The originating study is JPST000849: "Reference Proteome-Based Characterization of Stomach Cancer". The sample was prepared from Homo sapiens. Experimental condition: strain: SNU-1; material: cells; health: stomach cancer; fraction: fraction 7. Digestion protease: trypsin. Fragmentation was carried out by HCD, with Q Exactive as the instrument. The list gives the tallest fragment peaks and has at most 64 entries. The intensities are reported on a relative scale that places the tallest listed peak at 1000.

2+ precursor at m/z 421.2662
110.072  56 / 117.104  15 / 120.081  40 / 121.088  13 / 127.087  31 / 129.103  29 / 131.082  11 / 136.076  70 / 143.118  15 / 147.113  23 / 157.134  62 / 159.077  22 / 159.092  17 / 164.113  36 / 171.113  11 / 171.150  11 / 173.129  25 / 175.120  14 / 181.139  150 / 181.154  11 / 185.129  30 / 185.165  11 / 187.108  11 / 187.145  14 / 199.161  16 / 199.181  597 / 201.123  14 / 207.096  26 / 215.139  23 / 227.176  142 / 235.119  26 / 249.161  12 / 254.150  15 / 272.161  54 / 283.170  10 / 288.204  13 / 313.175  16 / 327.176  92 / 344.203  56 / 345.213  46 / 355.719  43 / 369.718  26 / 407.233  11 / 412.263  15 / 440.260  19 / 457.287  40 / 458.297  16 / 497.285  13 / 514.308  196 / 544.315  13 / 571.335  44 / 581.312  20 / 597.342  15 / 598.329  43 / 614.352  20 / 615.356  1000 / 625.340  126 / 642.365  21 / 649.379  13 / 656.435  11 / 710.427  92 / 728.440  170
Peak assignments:
181.139	y1
615.356	y5
728.440	y6
227.176	b2
164.113	y1-NH3
597.342	y5-H2O
598.329	y5-NH3
710.427	y6-H2O
355.719	y6-H2O^2
199.181	a2
412.263	p-H2O^2
120.081	imm. F
Putative peptide: ILIFSSR(+6)
Confidence in the match: likely
Precursor neutral mass: 840.518 Da